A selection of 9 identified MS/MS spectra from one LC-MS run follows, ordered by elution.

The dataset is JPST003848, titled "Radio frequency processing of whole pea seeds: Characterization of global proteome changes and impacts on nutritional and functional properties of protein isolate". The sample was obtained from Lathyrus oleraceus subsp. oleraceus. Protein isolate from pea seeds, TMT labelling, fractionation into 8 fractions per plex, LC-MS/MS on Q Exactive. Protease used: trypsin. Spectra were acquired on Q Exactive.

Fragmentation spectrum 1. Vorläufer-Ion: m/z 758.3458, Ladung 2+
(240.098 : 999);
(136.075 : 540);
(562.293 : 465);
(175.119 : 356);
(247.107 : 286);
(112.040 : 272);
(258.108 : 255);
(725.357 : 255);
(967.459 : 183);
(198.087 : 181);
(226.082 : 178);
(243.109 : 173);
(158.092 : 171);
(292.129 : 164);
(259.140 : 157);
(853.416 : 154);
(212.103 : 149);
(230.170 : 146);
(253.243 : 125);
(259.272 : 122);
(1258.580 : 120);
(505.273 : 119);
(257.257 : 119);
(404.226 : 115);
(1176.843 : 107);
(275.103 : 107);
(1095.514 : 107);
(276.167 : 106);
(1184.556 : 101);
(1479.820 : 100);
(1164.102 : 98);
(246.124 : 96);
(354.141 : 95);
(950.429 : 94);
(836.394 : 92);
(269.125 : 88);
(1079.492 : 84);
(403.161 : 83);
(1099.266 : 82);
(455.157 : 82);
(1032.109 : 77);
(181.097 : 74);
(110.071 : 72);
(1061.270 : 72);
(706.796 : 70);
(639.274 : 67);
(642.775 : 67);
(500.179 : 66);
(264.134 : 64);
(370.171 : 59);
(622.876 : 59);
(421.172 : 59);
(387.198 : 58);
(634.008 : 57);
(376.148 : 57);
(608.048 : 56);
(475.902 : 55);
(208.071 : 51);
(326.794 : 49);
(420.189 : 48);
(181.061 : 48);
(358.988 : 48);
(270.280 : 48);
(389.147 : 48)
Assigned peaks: 136.075 imm. Y, 158.092 y1-NH3, 175.119 y1, 240.098 b2-H2O, 243.109 int QN, 258.108 b2, 259.140 y2-NH3, 264.134 int QY-CO, 276.167 y2, 292.129 int QY, 387.198 y3-NH3, 403.161 b3-H2O, 404.226 y3, 420.189 int QYQ, 421.172 b3, 505.273 y4, 562.293 y5, 725.357 y6, 836.394 y7-NH3, 853.416 y7, 950.429 y8-NH3, 967.459 y8, 1095.514 y9, 1258.580 y10
Proposed sequence: [+42.0106]-SQYQNQYGTQTR
Chance of being right: 99%
Matched intensity: 56%

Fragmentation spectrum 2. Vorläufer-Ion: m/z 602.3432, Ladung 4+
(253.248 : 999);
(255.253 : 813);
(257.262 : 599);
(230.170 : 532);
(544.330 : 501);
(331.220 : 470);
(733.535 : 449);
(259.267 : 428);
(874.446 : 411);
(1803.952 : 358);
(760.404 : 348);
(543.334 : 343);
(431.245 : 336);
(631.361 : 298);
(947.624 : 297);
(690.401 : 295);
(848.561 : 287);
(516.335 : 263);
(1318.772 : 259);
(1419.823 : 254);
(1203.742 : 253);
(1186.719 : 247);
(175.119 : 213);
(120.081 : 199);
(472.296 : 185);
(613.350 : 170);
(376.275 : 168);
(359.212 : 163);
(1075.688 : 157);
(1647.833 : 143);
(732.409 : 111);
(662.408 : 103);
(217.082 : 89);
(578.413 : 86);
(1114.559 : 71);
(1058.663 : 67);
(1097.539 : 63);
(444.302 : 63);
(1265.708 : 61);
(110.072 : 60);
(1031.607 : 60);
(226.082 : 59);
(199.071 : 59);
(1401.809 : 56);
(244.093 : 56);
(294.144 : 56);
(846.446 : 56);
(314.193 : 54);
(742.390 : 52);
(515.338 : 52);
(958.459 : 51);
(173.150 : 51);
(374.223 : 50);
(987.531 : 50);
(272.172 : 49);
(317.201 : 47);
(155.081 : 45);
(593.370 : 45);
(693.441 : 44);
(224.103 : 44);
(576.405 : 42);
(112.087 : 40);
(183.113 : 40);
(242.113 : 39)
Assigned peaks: 230.170 intact tag, 317.201 b1, 374.223 b2, 376.275 y1, 431.245 b3, 516.335 a4, 544.330 b4, 593.370 y6-H2O^2+, 613.350 b5-H2O, 631.361 b5, 732.409 a6, 733.535 y2, 742.390 b6-H2O, 760.404 b6, 846.446 a7, 848.561 y3, 874.446 b7, 947.624 y4, 987.531 b8, 1058.663 y5-NH3, 1075.688 y5, 1186.719 y6-NH3, 1203.742 y6, 1318.772 y7, 1401.809 y8-H2O, 1419.823 y8
Proposed sequence: [+229.1629]-SGGLSENLTDQQVDK[+229.1629]K[+229.1629]
Chance of being right: 99%
Matched intensity: 46%

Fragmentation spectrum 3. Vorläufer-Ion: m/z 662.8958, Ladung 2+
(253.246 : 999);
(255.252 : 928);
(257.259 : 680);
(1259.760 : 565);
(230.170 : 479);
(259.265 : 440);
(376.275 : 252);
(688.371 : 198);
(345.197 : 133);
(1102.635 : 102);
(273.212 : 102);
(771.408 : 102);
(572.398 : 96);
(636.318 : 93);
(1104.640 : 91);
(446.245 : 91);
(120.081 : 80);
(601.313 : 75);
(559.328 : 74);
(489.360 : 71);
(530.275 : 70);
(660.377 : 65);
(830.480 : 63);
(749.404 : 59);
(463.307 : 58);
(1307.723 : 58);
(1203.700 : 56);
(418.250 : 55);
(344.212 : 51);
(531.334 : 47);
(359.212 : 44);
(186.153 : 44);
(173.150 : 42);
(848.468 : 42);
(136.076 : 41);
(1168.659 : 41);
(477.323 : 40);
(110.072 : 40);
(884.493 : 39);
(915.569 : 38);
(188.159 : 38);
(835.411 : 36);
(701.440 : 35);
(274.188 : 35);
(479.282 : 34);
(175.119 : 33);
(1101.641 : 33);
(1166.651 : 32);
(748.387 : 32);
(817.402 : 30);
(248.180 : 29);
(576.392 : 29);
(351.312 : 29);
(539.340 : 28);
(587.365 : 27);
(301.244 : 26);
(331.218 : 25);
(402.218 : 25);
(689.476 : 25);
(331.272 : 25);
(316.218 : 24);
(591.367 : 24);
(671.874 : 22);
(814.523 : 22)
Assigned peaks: 136.076 imm. Y, 230.170 intact tag, 316.218 a1, 344.212 b1, 376.275 y1, 477.323 y2, 479.282 a2, 576.392 y3, 636.318 b3, 689.476 y4, 749.404 b4, 848.468 b5
Proposed sequence: [+229.1629]-NYELVTK[+229.1629]
Chance of being right: 90%
Matched intensity: 16%

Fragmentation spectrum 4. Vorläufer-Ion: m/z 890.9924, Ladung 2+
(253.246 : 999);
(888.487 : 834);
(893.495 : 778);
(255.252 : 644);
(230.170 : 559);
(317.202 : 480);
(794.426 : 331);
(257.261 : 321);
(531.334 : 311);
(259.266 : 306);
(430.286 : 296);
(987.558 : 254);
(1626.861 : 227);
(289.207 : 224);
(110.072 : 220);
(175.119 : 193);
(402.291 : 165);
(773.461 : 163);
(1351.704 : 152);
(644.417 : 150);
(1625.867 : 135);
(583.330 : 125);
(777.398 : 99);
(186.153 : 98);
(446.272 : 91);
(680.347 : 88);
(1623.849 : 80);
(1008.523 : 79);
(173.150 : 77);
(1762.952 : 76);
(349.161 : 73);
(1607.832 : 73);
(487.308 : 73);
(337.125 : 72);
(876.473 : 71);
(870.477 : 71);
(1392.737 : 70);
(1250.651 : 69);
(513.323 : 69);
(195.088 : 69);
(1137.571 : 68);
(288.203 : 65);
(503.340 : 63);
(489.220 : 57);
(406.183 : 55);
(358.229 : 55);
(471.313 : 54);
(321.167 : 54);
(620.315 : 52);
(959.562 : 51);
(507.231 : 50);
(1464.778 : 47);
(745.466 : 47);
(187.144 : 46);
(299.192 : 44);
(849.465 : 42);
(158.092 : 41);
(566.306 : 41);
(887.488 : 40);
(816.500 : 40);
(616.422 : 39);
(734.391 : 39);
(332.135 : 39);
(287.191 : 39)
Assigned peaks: 110.072 imm. H, 158.092 y1-NH3, 175.119 y1, 195.088 int HG, 230.170 intact tag, 288.203 y2, 289.207 a1, 317.202 b1, 349.161 int PNH, 402.291 a2, 406.183 int PNHG, 430.286 b2, 446.272 y4, 503.340 a3, 507.231 int PNHGT, 513.323 b3-H2O, 531.334 b3, 566.306 y5-NH3, 583.330 y5, 616.422 a4, 620.315 int PNHGTI, 644.417 b4, 680.347 y6-NH3, 745.466 a5, 773.461 b5, 777.398 y7-NH3, 794.426 y7, 870.477 b6-H2O, 876.473 y8-NH3, 888.487 b6, 893.495 y8, 959.562 a7, 987.558 b7, 1008.523 y9, 1137.571 y10, 1250.651 y11, 1351.704 y12, 1392.737 b11, 1464.778 y13
Proposed sequence: [+229.1629]-SLTLEDVPNHGTIR
Chance of being right: 99%
Matched intensity: 64%

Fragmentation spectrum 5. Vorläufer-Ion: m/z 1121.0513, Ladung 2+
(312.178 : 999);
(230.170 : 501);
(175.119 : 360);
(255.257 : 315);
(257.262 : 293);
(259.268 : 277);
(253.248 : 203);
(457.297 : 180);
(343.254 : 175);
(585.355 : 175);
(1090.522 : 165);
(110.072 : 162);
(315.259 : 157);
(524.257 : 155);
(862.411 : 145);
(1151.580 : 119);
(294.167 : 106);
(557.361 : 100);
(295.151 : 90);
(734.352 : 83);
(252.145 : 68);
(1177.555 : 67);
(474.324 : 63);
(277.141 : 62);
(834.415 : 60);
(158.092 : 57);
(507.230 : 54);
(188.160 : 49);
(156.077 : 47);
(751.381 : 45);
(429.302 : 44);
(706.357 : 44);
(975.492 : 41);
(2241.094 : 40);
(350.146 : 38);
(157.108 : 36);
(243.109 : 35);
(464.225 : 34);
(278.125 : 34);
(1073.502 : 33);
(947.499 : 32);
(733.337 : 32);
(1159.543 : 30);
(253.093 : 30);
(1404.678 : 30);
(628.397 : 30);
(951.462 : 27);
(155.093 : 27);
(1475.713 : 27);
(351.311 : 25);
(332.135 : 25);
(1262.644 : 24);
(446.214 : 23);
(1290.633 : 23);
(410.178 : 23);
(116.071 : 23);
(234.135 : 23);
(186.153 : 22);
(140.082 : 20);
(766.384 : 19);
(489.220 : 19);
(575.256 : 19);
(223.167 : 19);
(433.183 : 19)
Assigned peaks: 110.072 imm. H, 157.108 y1-H2O, 158.092 y1-NH3, 175.119 y1, 230.170 intact tag, 243.109 int NQ, 253.093 int DH, 294.167 y2-H2O, 295.151 y2-NH3, 312.178 y2, 315.259 a1, 343.254 b1, 350.146 int PDH, 410.178 y3-NH3, 429.302 a2, 457.297 b2, 507.230 y4-NH3, 524.257 y4, 557.361 a3, 585.355 b3, 706.357 a4, 734.352 b4, 766.384 y6, 834.415 a5, 862.411 b5, 947.499 a6, 951.462 y8, 975.492 b6, 1073.502 b7-NH3, 1090.522 b7, 1151.580 y10, 1159.543 b8-H2O, 1177.555 b8, 1262.644 a9, 1290.633 b9, 1404.678 b10, 1475.713 b11, 2241.094 p
Proposed sequence: [+229.1629]-LNQC[+45.9877]QLDSINALEPDHR
Chance of being right: 90%

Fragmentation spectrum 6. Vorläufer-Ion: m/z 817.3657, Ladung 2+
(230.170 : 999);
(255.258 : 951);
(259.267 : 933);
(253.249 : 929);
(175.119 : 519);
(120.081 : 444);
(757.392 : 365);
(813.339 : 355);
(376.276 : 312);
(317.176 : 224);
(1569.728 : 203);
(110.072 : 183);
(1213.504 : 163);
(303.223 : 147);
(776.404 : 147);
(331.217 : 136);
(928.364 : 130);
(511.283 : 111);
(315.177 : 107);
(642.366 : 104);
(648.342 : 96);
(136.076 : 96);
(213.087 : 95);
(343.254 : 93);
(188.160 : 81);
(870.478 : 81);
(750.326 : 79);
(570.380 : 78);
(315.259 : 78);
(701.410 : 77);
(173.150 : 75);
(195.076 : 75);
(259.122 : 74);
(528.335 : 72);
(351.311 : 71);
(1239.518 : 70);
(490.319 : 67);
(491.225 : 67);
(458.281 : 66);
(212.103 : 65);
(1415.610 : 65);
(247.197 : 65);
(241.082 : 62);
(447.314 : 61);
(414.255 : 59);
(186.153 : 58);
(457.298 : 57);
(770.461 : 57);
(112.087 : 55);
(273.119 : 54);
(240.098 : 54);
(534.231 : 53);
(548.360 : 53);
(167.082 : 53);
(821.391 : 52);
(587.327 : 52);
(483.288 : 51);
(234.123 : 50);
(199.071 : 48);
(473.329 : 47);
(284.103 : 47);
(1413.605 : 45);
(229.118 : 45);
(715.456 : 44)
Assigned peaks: 112.087 imm. R-NH3, 120.081 imm. F, 175.119 y1, 230.170 intact tag, 273.119 y2-NH3, 303.223 a1, 331.217 b1, 414.255 b2-CH4SO, 534.231 y4-NH3, 642.366 b4-CH4SO, 757.392 b5-CH4SO, 813.339 y6, 821.391 b5, 870.478 b6-CH4SO, 928.364 y7, 1239.518 y10-CH4SO
Proposed sequence: [+229.1629]-TM[+15.9949]LDDLC[+45.9877]NFDR
Chance of being right: 90%

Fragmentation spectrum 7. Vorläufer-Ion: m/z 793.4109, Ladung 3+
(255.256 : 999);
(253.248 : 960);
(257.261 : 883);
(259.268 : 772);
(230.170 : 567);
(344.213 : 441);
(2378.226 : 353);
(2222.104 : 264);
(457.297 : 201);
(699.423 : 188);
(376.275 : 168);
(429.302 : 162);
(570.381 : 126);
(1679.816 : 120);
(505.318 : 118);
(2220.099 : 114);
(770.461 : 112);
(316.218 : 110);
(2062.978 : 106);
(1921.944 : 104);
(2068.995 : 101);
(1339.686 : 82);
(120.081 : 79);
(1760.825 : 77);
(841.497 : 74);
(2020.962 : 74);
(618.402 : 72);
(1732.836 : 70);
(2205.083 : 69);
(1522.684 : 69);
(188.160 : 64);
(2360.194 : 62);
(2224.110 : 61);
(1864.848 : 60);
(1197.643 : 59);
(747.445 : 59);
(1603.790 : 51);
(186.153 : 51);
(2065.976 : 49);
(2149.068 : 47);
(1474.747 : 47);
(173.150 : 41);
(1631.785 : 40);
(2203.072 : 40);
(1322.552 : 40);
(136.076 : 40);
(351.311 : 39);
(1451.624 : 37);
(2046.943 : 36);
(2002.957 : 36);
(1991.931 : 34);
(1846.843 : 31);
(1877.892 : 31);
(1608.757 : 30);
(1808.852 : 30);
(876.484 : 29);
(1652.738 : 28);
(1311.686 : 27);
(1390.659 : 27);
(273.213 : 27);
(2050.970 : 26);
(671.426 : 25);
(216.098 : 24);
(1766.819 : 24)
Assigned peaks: 120.081 imm. F, 136.076 imm. Y, 230.170 intact tag, 376.275 y1, 505.318 y2, 618.402 y3, 747.445 y4, 876.484 y5, 1339.686 b9, 1603.790 a11, 1631.785 b11, 1760.825 b12, 2002.957 b14, 2378.226 p
Proposed sequence: [+229.1629]-VETNLRC[+45.9877]FTYEELEK[+229.1629]
Chance of being right: 90%

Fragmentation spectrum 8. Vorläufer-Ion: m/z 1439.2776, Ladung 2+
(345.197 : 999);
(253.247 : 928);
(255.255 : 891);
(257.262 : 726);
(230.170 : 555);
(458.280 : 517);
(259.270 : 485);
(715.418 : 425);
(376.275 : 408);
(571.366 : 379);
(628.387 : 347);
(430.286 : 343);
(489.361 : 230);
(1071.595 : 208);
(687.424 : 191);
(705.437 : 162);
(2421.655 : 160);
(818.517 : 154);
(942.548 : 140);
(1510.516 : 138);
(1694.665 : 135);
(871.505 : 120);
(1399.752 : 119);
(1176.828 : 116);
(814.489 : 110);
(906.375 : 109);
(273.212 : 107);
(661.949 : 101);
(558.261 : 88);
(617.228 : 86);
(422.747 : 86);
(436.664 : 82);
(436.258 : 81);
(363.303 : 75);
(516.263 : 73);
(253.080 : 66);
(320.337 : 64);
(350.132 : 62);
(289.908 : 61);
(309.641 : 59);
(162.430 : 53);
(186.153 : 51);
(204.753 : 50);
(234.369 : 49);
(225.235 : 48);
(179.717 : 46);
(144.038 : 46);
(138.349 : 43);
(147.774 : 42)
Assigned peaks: 230.170 intact tag, 345.197 b1, 376.275 y1, 430.286 a2, 458.280 b2, 489.361 y2, 571.366 b3, 628.387 b4, 687.424 y4-H2O, 705.437 y4, 715.418 b5, 814.489 b6, 818.517 y5, 871.505 b7, 942.548 b8, 1071.595 b9
Proposed sequence: [+229.1629]-DILGSVGAEAEDGNIELFLSEIK[+229.1629]
Chance of being right: 99%
Matched intensity: 50%

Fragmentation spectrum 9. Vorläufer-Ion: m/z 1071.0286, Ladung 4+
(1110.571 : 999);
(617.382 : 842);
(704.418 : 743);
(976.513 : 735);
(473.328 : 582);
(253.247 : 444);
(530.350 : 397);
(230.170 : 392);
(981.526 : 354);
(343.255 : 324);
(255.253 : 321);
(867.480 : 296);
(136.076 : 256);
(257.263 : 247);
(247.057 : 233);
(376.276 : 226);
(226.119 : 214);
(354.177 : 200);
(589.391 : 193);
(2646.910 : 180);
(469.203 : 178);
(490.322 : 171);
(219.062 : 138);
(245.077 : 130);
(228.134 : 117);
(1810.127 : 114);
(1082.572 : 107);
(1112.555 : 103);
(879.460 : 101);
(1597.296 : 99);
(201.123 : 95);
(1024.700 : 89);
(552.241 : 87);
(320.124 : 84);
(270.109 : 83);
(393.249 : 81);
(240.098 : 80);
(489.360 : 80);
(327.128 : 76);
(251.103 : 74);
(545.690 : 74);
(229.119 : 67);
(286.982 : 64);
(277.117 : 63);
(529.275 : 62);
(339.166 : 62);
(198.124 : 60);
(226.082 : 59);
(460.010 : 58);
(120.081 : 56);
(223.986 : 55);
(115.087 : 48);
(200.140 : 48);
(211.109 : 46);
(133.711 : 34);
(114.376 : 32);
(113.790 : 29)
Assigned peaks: 120.081 imm. F, 136.076 imm. Y, 198.124 int PQ-CO, 200.140 int LN-CO, 201.123 int IS, 219.062 int PC[+45.9877]-CO, 226.119 int PQ, 228.134 int LN, 229.119 int LD, 230.170 intact tag, 245.077 int DE, 247.057 int PC[+45.9877], 251.103 int YS, 343.255 b1, 354.177 int PQQ, 376.276 y1, 469.203 int NEPQ, 473.328 y2, 490.322 b2, 530.350 y3, 589.391 b3, 617.382 y4, 704.418 b4, 867.480 b5, 879.460 y6, 976.513 y7, 981.526 b6, 1082.572 a7, 1110.571 b7
Proposed sequence: [+229.1629]-LFVDYNEPQQDTAYSSYLELNLDEVEPC[+45.9877]ISGPK[+229.1629]
Chance of being right: 90%